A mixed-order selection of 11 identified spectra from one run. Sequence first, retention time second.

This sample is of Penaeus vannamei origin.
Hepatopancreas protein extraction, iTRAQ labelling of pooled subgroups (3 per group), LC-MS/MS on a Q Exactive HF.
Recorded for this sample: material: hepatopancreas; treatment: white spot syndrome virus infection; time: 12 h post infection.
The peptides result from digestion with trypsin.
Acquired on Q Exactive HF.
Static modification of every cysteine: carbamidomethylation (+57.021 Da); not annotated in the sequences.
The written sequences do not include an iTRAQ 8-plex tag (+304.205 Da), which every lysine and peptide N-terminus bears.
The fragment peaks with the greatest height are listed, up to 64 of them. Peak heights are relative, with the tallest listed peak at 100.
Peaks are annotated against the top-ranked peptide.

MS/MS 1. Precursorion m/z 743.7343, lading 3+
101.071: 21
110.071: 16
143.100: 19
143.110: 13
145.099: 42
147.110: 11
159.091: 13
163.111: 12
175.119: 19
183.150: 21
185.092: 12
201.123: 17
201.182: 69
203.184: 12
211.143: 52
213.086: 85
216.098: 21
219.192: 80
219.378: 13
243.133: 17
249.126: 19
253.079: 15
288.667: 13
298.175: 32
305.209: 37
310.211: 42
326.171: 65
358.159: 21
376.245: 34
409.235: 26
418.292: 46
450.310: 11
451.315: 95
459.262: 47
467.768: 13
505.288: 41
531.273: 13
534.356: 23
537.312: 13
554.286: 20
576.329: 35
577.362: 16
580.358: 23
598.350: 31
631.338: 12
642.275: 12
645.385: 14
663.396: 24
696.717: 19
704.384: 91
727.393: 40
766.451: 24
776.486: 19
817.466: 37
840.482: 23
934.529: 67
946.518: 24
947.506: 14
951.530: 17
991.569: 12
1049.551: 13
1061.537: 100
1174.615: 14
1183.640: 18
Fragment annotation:
101.071: Q immonium
305.209: intact tag
358.159: int LED
376.245: b1
451.315: y1
505.288: b2
534.356: y2-CH4SO
576.329: b3
598.350: y2
663.396: y3-CH4SO
704.384: b4
727.393: y3
817.466: b5
840.482: y4
946.518: b6
991.569: y6-CH4SO
1061.537: b7
1174.615: b8
Matches: {"AEAQLEDLSQLEM(ox)K": "99%"}
Elution time: 46.0 minutes

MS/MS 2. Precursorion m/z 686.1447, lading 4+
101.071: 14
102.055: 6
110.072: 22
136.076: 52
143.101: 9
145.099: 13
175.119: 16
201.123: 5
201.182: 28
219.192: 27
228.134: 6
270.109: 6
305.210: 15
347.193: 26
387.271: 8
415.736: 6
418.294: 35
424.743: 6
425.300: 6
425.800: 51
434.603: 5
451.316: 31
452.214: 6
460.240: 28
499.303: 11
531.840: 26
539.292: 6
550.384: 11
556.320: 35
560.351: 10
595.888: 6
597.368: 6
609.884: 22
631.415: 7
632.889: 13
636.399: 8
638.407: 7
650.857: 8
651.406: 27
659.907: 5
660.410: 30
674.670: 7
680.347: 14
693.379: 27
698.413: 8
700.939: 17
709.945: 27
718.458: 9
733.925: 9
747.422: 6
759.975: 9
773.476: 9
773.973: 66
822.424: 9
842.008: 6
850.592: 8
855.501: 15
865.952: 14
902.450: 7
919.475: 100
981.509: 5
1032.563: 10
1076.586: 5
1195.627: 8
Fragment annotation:
101.071: Q immonium
102.055: E immonium
110.072: H immonium
136.076: Y immonium
175.119: y1
201.123: int VT
228.134: int VQ
270.109: int PDG
305.210: intact tag
347.193: y6²⁺
418.294: b1
425.800: b2²⁺
460.240: y8²⁺
499.303: y4
531.840: b4²⁺
539.292: y5-NH3
556.320: y5
560.351: b5²⁺
609.884: b6²⁺
651.406: b7-H2O²⁺
660.410: b7²⁺
693.379: y6
700.939: b8-H2O²⁺
709.945: b8²⁺
773.973: b9²⁺
822.424: y7
850.592: b2
855.501: b10²⁺
902.450: y8-NH3
919.475: y8
1032.563: y9
1195.627: y10
Matches: {"LKPDGVTVQYLPEHGPLNR": "99%"}
Elution time: 39.1 minutes

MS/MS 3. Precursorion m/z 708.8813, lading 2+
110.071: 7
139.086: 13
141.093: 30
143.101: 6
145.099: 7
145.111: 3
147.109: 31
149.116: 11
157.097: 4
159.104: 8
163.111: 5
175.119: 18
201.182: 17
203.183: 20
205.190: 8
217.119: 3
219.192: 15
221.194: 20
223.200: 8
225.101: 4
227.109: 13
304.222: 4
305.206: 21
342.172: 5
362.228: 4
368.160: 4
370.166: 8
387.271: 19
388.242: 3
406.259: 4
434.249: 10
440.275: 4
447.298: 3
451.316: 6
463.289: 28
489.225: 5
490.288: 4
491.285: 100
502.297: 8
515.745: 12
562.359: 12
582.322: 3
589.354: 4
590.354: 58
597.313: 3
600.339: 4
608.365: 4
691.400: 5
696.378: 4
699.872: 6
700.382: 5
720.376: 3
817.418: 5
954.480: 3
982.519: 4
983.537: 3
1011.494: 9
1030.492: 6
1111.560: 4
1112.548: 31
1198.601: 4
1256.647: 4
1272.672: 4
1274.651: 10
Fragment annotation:
110.071: H immonium
175.119: y1
387.271: y3
406.259: b1
502.297: y4
515.745: b6²⁺
582.322: b3-H2O
600.339: b3
699.872: prec-H2O²⁺
817.418: y6
954.480: y7
1011.494: y8
1030.492: b6
Matches: {"TGHWEDLVR": "99%"}
Elution time: 35.3 minutes

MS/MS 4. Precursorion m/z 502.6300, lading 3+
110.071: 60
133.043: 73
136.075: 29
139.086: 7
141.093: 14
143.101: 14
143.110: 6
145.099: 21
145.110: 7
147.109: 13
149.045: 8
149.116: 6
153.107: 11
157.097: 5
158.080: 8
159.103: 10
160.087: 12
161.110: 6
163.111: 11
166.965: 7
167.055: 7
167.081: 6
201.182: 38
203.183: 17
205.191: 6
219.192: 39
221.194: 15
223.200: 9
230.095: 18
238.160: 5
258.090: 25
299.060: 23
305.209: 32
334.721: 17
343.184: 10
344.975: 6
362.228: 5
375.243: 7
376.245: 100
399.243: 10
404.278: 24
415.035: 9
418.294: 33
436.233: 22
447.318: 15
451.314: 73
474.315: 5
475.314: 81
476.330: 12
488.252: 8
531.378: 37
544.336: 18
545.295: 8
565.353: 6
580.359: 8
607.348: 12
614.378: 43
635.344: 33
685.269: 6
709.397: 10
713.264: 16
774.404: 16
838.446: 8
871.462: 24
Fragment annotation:
110.071: H immonium
305.209: intact tag
334.721: b3²⁺
399.243: b4²⁺
418.294: b1
451.314: y1
488.252: y5²⁺
531.378: b2
580.359: y2
709.397: y3
838.446: y4
Matches: {"ILHEEEK": "99%"}
Elution time: 25.6 minutes

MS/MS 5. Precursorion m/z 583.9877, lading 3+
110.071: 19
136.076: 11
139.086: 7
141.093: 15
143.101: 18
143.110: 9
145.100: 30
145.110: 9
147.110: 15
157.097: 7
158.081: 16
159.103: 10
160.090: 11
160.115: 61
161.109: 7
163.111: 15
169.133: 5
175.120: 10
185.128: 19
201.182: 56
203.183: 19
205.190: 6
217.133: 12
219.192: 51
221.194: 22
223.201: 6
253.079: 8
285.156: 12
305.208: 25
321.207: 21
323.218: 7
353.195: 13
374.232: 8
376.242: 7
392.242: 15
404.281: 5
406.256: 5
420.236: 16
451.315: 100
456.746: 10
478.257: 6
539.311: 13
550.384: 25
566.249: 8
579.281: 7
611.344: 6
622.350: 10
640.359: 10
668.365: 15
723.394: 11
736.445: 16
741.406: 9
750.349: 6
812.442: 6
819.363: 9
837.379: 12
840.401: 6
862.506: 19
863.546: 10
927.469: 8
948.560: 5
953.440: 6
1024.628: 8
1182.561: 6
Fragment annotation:
392.242: b1
451.315: y1
539.311: b2
550.384: y2
622.350: b3-H2O
640.359: b3
723.394: b4-H2O
741.406: b4
812.442: b5
927.469: b6
1182.561: b9-H2O
Matches: {"SFTTADDGTVK": "99%"}
Elution time: 28.9 minutes

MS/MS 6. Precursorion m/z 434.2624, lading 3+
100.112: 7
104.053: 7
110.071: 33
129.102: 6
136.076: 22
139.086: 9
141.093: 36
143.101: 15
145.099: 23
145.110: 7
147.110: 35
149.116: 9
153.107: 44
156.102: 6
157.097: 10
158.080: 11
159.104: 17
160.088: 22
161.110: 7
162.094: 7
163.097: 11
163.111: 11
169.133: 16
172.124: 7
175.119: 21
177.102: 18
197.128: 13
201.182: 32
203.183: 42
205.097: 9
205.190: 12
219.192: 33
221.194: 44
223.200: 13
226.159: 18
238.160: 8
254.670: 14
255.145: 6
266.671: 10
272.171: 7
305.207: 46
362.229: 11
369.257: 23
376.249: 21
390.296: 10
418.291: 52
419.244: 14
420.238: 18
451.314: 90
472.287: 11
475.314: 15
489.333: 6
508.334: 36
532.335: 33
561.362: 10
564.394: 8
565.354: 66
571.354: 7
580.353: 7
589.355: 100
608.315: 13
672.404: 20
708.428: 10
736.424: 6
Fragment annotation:
226.159: y1²⁺
254.670: y2²⁺
305.207: intact tag
390.296: a1
418.291: b1
451.314: y1
475.314: b2
508.334: y2
532.335: b3
561.362: a4
565.354: y3
571.354: b4-H2O
589.355: b4
708.428: a5
736.424: b5
Matches: {"IGGGFGGK": "98%"}
Elution time: 31.1 minutes

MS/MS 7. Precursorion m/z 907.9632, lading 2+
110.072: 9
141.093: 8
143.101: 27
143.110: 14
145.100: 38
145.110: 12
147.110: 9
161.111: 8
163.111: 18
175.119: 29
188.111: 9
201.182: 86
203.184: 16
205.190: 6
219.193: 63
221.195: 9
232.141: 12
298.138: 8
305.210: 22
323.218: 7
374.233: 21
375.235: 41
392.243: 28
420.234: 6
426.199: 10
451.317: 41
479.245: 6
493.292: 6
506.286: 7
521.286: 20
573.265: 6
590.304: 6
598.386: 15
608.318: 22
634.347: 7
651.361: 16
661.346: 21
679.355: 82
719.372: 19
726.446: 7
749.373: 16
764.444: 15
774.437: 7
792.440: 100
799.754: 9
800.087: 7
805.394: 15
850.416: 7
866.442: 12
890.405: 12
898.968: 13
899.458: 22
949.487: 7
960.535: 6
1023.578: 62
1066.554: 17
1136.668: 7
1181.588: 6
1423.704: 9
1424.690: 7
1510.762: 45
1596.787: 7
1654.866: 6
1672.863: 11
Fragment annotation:
175.119: y1
375.235: y3
392.243: b1
506.286: b2
634.347: b3
719.372: y7
749.373: b4
850.416: b5
866.442: y8
898.968: prec-H2O²⁺
899.458: prec-NH3²⁺
949.487: b6
1066.554: y10
1181.588: y11
1423.704: y13
Matches: {"SNQDTVFATGDSIR": "99%"}
Elution time: 33.7 minutes

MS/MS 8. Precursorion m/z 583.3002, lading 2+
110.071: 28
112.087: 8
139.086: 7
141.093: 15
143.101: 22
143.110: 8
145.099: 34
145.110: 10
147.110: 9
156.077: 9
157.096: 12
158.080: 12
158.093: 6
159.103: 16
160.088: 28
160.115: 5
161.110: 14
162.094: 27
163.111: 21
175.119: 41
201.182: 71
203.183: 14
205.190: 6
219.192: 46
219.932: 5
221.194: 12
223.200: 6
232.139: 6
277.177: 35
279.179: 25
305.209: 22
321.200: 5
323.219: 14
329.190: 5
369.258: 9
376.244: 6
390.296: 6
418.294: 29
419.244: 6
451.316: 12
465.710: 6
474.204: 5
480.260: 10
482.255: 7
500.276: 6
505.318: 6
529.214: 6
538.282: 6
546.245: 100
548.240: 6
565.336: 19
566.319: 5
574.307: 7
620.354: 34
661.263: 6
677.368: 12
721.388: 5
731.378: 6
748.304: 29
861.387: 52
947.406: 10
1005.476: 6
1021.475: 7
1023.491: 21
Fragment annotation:
112.087: R-NH3 immonium
158.093: y1-NH3
175.119: y1
232.139: y2
305.209: intact tag
390.296: a1
418.294: b1
529.214: y5-NH3
546.245: y5
620.354: b3
661.263: y6
677.368: b4
748.304: y7
Matches: {"LSDGPCGR": "98%"}
Elution time: 20.5 minutes

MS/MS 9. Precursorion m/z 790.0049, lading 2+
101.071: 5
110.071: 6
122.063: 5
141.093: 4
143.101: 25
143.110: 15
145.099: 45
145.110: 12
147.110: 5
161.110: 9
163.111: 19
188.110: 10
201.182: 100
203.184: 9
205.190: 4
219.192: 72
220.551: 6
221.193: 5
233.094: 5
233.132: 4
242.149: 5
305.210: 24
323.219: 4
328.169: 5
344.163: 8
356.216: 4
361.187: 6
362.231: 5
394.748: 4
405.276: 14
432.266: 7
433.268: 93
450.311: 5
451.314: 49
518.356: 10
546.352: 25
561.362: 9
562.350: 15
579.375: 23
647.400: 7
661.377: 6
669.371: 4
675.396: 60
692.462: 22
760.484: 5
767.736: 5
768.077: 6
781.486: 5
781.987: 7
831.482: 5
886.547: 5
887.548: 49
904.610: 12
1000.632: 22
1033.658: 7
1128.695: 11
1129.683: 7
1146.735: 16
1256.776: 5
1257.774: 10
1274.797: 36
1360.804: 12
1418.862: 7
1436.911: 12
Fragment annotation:
101.071: Q immonium
242.149: int IQ
305.210: intact tag
356.216: int LEI
405.276: a1
433.268: b1
451.314: y1
518.356: a2
546.352: b2
561.362: y2-H2O
562.350: y2-NH3
579.375: y2
647.400: a3
675.396: b3
692.462: y3
781.486: prec-NH3²⁺
781.987: prec-NH3²⁺ isotope
887.548: b5
904.610: y5
1000.632: b6
1033.658: y6
1128.695: b7
1146.735: y7
Matches: {"QLEIVIQK": "95%"}
Elution time: 41.1 minutes

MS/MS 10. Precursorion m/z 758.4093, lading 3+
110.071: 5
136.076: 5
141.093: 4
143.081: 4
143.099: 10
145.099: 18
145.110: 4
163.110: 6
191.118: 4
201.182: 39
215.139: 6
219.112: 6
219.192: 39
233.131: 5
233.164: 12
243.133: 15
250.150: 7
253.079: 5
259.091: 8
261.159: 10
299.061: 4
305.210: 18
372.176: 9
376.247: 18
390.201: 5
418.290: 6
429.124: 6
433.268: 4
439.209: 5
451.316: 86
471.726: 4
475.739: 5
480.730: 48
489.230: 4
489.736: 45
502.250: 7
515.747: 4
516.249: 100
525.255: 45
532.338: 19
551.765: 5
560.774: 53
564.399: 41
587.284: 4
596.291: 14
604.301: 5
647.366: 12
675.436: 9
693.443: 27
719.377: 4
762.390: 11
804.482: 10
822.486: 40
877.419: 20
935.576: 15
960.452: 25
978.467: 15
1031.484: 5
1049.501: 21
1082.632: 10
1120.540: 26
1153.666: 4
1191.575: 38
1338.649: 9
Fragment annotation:
143.081: int AA
191.118: int AF-CO
215.139: int LE-CO
219.112: int AF
233.164: int FL-CO
243.133: int LE
259.091: int EE
261.159: int FL
305.210: intact tag
372.176: int LEE
376.247: b1
390.201: int FLE
433.268: b2
451.316: y1
532.338: b3
564.399: y2
647.366: b4
675.436: y3-H2O
693.443: y3
762.390: b5
804.482: y4-H2O
822.486: y4
877.419: b6
935.576: y5
960.452: b7-H2O
978.467: b7
1031.484: b8-H2O
1049.501: b8
1082.632: y6
1120.540: b9
1153.666: y7
1191.575: b10
1338.649: b11
Matches: {"AGVDDDTAAAFLEELK": "99%"}
Elution time: 54.2 minutes

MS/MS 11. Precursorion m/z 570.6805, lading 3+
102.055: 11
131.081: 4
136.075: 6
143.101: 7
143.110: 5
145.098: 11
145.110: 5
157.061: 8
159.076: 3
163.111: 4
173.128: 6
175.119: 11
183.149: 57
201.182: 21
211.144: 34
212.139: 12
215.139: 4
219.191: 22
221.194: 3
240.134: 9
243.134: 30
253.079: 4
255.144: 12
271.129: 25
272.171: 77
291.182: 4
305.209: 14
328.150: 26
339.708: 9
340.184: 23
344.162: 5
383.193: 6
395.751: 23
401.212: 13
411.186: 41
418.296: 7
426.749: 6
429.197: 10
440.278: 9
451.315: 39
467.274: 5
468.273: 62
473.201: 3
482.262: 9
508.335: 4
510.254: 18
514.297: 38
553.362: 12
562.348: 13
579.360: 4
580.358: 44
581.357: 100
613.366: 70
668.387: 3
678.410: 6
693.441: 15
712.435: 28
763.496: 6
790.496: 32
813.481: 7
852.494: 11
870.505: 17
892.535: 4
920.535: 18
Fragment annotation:
102.055: E immonium
136.075: Y immonium
305.209: intact tag
340.184: int PLE
395.751: y4²⁺
440.278: a1
451.315: y1
468.273: b1
553.362: a2
562.348: y2-H2O
580.358: y2
581.357: b2
613.366: y8-NH3²⁺
678.410: b3
693.441: y3
790.496: y4
892.535: a5
920.535: b5
Matches: {"YLPLEPLEK": "99%"}
Elution time: 47.4 minutes